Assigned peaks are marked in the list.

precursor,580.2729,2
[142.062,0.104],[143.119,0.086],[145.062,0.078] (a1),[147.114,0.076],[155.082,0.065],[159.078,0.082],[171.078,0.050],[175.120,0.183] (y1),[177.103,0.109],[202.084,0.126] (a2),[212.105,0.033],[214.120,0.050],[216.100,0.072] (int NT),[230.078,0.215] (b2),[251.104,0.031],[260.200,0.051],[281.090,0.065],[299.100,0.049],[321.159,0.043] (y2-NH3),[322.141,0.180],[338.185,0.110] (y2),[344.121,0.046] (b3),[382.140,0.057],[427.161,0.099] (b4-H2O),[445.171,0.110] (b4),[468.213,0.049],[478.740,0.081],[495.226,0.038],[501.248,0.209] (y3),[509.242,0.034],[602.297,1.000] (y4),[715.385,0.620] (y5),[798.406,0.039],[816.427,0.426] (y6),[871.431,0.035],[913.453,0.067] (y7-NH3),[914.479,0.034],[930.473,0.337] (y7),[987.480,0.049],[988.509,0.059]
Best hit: (cam)-DGNTLTYYR
Confidence in the match: leaning, 75%
Other possibilities: anything else (doubtful, 25%)
Measured neutral mass: 1158.531 Da

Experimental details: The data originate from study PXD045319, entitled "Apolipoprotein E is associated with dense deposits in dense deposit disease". Species sampled: Homo sapiens. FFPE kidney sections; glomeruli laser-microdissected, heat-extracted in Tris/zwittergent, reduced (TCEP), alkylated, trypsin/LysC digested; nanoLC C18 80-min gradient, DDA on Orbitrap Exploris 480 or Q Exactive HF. The sample: material: laser-microdissected glomeruli (FFPE kidney biopsy); clinical group: dense deposit disease. Cleaved with trypsin.